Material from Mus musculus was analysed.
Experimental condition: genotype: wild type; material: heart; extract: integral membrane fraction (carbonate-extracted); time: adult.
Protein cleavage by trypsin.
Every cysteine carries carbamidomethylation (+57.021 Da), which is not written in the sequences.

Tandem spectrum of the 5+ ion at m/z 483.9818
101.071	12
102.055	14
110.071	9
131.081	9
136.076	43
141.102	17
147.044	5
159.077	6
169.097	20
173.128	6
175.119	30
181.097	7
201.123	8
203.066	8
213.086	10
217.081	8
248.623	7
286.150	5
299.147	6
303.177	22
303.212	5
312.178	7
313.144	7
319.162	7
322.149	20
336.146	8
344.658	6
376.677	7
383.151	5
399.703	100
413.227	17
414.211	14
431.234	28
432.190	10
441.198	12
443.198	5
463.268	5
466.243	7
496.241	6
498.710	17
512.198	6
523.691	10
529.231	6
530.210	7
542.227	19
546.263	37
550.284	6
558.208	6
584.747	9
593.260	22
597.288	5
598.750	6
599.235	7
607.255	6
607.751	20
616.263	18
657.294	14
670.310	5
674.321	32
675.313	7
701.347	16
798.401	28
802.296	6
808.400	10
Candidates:
- YQDHEEEDDGDSDEDSHTHR: 99%
Chemical formula: C94H130N30O46
Precursor mass error: -1.2 ppm
Backbone bonds with an ion: 11 of 19
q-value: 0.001
From protein: Histidine rich calcium binding protein (Hrc, G5E8J6)
Position in protein: 238-257
Residues the ladder does not order: Y1-E6, E7-D8, D9-D11
Interpreted peaks:
Imm-Q	101.071
Imm-E	102.055
Imm-H	110.071
Imm-Y	136.076
y1	175.119
y2	312.178
y5^2+	319.162
y6^2+	376.677
y3	413.227
y7-H2O^2+	432.190
y7^2+	441.198
y8^2+	498.710
b8^2+	523.691
y9^2+	542.227
y4	550.284
b6	802.296